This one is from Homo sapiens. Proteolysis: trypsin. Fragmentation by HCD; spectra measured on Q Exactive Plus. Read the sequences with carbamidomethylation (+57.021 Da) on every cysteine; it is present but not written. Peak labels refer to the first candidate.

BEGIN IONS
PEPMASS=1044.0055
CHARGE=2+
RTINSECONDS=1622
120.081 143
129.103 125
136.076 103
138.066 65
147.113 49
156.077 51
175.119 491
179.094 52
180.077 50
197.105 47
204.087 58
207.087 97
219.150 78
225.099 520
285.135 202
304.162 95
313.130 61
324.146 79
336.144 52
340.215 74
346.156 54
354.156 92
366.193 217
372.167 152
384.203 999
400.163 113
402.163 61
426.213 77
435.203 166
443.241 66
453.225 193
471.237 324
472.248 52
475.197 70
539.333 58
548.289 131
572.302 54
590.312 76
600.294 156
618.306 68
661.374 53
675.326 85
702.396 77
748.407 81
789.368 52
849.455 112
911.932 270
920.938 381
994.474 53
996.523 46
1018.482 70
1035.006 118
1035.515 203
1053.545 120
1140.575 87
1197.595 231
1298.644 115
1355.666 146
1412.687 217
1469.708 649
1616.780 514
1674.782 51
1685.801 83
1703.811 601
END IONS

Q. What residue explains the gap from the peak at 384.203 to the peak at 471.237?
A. Gap: 87.034 | Match: serine (S) | Residue mass: 87.032

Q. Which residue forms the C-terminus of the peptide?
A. R, arginine.

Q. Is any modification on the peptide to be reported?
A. No reportable modification.

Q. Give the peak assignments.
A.
* 175.119 = y1 +R
* 304.162 = y2 +E
* 435.203 = y3 +M
* 548.289 = y4 +L
* 661.374 = y5 +L
* 748.407 = y6 +S
* 849.455 = y7 +T
* 996.523 = y8 +F
* 1053.545 = y9 +G
* 1140.575 = y10 +S
* 1197.595 = y11 +G
* 1298.644 = y12 +T
* 1355.666 = y13 +G
* 1412.687 = y14 +G
* 1469.708 = y15 +G
* 1616.780 = y16 +F
* 1703.811 = y17 +S
* 920.938 = y18++ +H
* 994.474 = y19++ +F
* 384.203 = b3 +VFH
* 471.237 = b4 +S
* 618.306 = b5 +F
* 675.326 = b6 +G
* 789.368 = b8 +GG
* 1685.801 = y17-H2O
* 911.932 = y18-H2O++
* 366.193 = b3-H2O
* 453.225 = b4-H2O
* 600.294 = b5-H2O
* 219.150 = a2
* 443.241 = a4
* 590.312 = a5
* 1035.006 = precursor-H2O++
* 197.105 = int HS-CO
* 207.087 = int HS-H2O
* 225.099 = int HS
* 285.135 = int FH
* 354.156 = int FHS-H2O
* 372.167 = int FHS
* 120.081 = immonium F
* 1035.515 = precursor-H2O++ iso1

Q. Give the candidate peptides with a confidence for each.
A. VFHSFGGGTGSGFTSLLMER (very strong, 99%)

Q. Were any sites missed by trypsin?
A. None present.

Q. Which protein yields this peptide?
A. Tubulin alpha-1A chain (TUBA1A, Q71U36), residues 137 to 156; the same sequence is also encoded elsewhere (other genes: 3).

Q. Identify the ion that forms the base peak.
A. At m/z 384.203: b3, corresponding to the first 3 residues (VFH), charge 1+.